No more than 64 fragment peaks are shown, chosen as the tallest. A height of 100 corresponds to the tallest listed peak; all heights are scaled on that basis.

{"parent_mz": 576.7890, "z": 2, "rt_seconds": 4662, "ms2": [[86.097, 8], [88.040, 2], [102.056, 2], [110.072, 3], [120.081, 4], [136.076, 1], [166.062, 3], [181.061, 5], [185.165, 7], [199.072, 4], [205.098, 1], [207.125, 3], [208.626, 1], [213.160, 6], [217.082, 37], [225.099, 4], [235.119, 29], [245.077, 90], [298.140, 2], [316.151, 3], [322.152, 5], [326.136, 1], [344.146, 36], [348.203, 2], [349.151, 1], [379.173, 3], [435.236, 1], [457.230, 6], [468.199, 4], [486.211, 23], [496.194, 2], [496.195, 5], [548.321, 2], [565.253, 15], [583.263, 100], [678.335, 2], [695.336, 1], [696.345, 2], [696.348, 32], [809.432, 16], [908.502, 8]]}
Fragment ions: y1 (205.098), y3 (349.151), y4 (486.211), y5 (583.263), y6 (696.345), y7 (809.432), y8 (908.502), b2 (245.077), b3 (344.146), b4 (457.230), y4-H2O (468.199), y5-H2O (565.253), y6-H2O (678.335), b3-H2O (326.136), a1 (88.040), a2 (217.082), a3 (316.151), VI-CO internal (185.165), PH-CO internal (207.125), VI internal (213.160), HS internal (225.099), PH internal (235.119), PHS internal (322.152), IPH internal (348.203), PHSG internal (379.173), IPHS internal (435.236), imm(L/I) (86.097), imm(E) (102.056), imm(H) (110.072)
First choice: DEVIIPHSGW [99%]
Mass error: +2.0 ppm
Explained intensity: 87%
Source protein: Catenin delta-1 (CTNND1, O60716)
Location: 499-508
Species: Homo sapiens
Precursor neutral mass: 1151.563 Da

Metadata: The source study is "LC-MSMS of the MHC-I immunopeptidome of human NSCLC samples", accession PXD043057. Species: Homo sapiens. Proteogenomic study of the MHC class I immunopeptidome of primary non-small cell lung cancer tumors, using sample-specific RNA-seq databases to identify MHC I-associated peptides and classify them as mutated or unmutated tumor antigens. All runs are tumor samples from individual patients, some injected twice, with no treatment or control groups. Sample details: material: lung tumor tissue; clinical group: non-small cell lung carcinoma; extract: MHC class I immunoprecipitation (W6/32), eluted peptides. The peptides went into the measurement without being digested by a protease. The instrument used was orbitrap.